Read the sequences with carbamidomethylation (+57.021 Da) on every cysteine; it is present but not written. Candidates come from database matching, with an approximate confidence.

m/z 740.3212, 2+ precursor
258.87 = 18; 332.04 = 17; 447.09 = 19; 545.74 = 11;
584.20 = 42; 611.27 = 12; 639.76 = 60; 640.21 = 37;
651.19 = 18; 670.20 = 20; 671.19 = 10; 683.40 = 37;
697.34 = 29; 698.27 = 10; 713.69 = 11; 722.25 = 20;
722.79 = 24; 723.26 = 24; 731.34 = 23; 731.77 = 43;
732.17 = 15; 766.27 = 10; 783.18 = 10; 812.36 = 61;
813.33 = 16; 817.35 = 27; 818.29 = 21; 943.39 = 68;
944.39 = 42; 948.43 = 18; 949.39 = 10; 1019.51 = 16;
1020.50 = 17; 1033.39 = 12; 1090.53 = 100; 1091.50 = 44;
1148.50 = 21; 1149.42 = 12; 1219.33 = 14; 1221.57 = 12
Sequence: NSGMFMDIHDAGGK
Confidence: confident, 99%
Mods: none
Bond coverage: 11 of 13
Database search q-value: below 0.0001
Measured neutral mass: 1478.628 Da
Peak annotations: 258.87: b3, 332.04: y4, 447.09: y5, 545.74: y10^2, 584.20: y6, 611.27: y11^2, 639.76: y12^2, 651.19: b6-17, 683.40: y13^2, 697.34: y7, 698.27: y7 13C, 731.77: parent-18^2, 766.27: b7-17, 783.18: b7, 812.36: y8, 813.33: y8 13C, 943.39: y9, 944.39: y9 13C, 1033.39: b9, 1090.53: y10, 1091.50: y10 13C, 1148.50: b10, 1149.42: b10 13C, 1219.33: b11, 1221.57: y11

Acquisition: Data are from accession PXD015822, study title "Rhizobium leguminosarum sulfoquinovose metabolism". Sampled organism(s): Rhizobium cf. leguminosarum. Experimental condition: material: whole cell lysate; treatment: sulfoquinovose. The protease used was trypsin. Acquired on LTQ Orbitrap Elite with CID. Low-resolution MS/MS; allow 0.5 m/z on fragment masses.